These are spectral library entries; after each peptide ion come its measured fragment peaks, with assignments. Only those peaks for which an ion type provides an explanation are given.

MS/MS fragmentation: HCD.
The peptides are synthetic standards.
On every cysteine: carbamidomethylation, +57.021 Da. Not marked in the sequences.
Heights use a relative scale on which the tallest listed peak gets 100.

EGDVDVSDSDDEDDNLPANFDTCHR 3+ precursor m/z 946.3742
1111.933 [100] <y19++>
559.246 [50] <y9++>
1218.973 [49] <y21++>
498.183 [36] <b5-H2O>
1161.470 [28] <y20++>
1117.485 [21] <y9>
1068.413 [21] <y18++>
940.703 [18] <precursor-NH3+++>
615.263 [18] <b6>
1010.899 [14] <y17++>
516.194 [14] <b5>
597.252 [12] <b6-H2O>
302.098 [11] <b3>
1103.413 [10] <y19-NH3++>
373.172 [9] <a4>
383.155 [9] <b4-H2O>
940.380 [9] <precursor-H2O+++>
401.166 [7] <b4>
1268.507 [7] <y22++>
284.087 [6] <b3-H2O>
967.390 [6] <y16++>
615.788 [5] <y10++>
909.885 [4] <y15++>
1102.943 [4] <y19-H2O++>
1210.476 [4] <y21-NH3++>
684.279 [4] <b7-H2O>
1702.628 [4] <b16-H2O>
1720.642 [3] <b16>
587.269 [3] <a6>
573.250 [3] <y4>
852.357 [3] <y14++>
702.292 [3] <b7>
672.809 [3] <y11++>
730.324 [3] <y12++>
1703.608 [3] <b16-NH3>
817.315 [3] <b8>
1059.902 [2] <y18-NH3++>
187.107 [2] <int VS>
1230.573 [2] <y10>
475.199 [2] <y7++>
1607.543 [2] <b15>
688.286 [2] <y5>
1326.025 [2] <y23++>
1020.426 [2] <y8>
1493.508 [2] <b14>
Probability correct: 99%